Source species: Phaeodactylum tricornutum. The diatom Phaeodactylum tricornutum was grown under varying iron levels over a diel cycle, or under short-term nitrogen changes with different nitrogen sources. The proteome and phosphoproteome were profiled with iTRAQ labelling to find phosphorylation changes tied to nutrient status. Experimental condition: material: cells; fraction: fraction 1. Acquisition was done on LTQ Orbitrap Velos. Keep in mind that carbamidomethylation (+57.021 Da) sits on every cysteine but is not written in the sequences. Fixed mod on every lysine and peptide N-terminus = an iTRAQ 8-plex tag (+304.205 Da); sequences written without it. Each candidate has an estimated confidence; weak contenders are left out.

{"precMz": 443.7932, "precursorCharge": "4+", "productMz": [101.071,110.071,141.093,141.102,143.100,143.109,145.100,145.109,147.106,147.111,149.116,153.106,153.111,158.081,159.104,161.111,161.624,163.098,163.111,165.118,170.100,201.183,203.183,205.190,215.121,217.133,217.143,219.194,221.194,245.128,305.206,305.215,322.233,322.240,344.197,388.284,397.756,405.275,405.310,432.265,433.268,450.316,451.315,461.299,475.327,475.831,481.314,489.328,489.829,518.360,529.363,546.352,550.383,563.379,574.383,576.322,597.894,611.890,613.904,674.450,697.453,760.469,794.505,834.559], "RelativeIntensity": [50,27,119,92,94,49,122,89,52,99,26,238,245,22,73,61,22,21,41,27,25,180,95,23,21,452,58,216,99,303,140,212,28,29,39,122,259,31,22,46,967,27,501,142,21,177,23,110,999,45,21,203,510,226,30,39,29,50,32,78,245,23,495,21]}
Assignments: Q immonium 101.071; PF-CO internal 217.133; PF internal 245.128; cleaved tag 305.215; PFV internal 344.197; y(4) 2+ 397.756; a(1) 405.275; b(1) 433.268; y(1) 451.315; b(3)-NH3 2+ 481.314; b(3) 2+ 489.829; a(2) 518.360; b(2) 546.352; y(2) 550.383; b(5) 2+ 611.890; y(5) 2+ 613.904; y(3) 697.453; y(4) 794.505
Best match: QLKPFVK
Confidence: 0.99
Formula: C63[13C]21H142N19[15N]3O18
Calculated mass: 1771.1488 Da
Precursor mass error: -2.9 ppm
Neutral mass: 1771.144 Da